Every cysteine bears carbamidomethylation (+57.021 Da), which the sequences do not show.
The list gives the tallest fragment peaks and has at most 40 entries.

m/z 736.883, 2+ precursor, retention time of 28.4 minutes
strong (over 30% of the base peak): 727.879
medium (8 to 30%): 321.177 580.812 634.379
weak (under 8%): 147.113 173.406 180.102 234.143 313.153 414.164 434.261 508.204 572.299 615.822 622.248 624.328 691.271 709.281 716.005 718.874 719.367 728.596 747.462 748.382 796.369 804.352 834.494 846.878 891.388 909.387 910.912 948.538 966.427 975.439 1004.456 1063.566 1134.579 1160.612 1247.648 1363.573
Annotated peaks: y1 +K at 147.113; y2 +S at 234.143; y3 +S at 321.177; y4 +I at 434.261; y6 +SL at 634.379; y7 +I at 747.462; y8 +S at 834.494; y9 +N at 948.538; y10 +D at 1063.566; y11 +P at 1160.612; y11++ at 580.812; y12 +S at 1247.648; y12++ at 624.328; b3 +QPS at 313.153; y11-NH3++ at 572.299; b5-NH3 at 508.204; b6-NH3 at 622.248; b7-NH3 at 709.281; b9-NH3 at 909.387; b11-H2O at 1134.579; precursor-H2O++ at 727.879; int SPDN at 414.164
Sequence: QPSPDNSISLISSK [firm]
Modifications: none
Formula: C62H105N17O24
Matched intensity: 78%
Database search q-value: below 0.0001
Organism: Ferrimicrobium acidiphilum
Order taken from the database: Q1-P2, S9-L10

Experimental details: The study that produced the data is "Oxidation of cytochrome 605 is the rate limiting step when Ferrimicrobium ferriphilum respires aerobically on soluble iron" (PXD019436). The sample derives from Ferrimicrobium acidiphilum DSM 19497. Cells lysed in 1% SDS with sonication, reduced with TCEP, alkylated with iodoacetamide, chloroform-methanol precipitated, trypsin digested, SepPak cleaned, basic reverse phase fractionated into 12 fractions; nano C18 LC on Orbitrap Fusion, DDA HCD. The sample: strain: DSM 19497; material: cells. Digestion was done with trypsin. The mass spectrometer used was Orbitrap Fusion, with HCD as the fragmentation method.